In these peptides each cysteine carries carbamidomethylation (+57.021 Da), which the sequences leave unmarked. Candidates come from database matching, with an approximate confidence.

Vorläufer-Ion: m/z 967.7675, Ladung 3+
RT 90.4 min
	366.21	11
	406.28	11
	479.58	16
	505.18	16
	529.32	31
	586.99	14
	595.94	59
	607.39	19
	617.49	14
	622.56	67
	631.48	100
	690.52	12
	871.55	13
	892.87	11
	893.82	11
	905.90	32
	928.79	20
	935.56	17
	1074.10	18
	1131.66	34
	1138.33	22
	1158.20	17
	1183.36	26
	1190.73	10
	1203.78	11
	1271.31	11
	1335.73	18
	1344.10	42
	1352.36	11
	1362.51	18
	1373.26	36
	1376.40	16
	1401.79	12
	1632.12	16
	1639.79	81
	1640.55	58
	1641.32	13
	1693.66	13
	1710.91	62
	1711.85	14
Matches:
* AAAPPQAKPEGTAAPAAEEEEDEYAGGLC isolated at M+1, tentative, 55%
Assignments: {"y4": 406.28, "y15": 1639.79, "y16": 1710.91, "y23²⁺": 1183.36, "y26²⁺": 1344.10, "b7": 607.39, "b13": 1190.73, "b13²⁺": 595.94, "b14²⁺": 631.48, "b20-H2O²⁺": 935.56, "b24-H2O²⁺": 1203.78, "b14-H2O²⁺ or y6-H2O": 622.56, "y16 iso1": 1711.85}

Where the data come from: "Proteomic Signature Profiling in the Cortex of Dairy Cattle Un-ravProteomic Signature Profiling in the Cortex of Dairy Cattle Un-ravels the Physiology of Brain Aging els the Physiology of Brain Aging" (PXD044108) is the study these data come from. Sample source (organism): Bos taurus. Sample details: material: brain cortex; health: healthy; treatment: aged (16-24 years). The sample was digested using trypsin. These are CID spectra acquired on LTQ Orbitrap. Fragment masses are of low resolution, good to about 0.5 m/z.